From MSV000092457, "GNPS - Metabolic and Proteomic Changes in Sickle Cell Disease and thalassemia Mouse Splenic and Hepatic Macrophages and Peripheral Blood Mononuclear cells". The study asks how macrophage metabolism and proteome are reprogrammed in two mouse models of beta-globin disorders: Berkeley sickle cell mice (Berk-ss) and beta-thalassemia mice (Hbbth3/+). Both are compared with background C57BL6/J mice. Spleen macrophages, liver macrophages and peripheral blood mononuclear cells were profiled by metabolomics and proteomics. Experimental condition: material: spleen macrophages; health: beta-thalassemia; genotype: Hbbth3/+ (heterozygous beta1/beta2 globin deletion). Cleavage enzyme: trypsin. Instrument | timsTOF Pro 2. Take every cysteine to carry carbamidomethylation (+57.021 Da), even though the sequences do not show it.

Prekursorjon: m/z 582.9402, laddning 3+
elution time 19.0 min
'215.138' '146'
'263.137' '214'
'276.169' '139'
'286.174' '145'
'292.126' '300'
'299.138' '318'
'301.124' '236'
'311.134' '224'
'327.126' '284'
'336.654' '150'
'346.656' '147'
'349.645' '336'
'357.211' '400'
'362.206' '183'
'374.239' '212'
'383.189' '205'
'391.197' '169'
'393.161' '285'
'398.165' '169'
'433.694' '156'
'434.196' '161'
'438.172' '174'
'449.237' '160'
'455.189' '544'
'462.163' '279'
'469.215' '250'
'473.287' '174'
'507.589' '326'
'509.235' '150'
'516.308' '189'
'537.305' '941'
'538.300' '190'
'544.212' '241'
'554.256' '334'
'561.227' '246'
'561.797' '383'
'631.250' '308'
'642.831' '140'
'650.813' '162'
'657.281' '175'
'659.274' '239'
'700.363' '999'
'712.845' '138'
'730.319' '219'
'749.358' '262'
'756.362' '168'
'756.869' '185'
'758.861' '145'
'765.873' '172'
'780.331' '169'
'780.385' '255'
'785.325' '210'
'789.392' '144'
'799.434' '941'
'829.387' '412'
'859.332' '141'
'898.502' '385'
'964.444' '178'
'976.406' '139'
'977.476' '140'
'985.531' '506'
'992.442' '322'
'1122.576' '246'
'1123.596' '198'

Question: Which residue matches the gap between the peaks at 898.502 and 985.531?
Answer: Between the peaks lies a gap of 87.029, matching serine (S), for which the residue mass is 87.032.

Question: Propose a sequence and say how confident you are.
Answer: AM(+15.99)NEYHSVVYYQVK, 0.99

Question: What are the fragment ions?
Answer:
y3: 374.239
y4: 537.305
y5: 700.363
y6: 799.434
y7: 898.502
y8: 985.531
y9: 1122.576
y9^2+: 561.797
b4: 462.163
y3-NH3: 357.211
y12-NH3^2+: 756.362
y13-H2O^2+: 829.387
b4-CH4SO: 398.165
b5-CH4SO: 561.227
SVV internal: 286.174
VVY internal: 362.206
YQV internal: 391.197
SVVY internal: 449.237
YYQ internal: 455.189
NEYH internal: 544.212
VYYQ internal: 554.256
y12-NH3^2+ isotope: 756.869

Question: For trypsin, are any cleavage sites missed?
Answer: No missed sites.

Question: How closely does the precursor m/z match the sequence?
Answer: A theoretical m/z of 582.9434 puts the error at -5.5 ppm.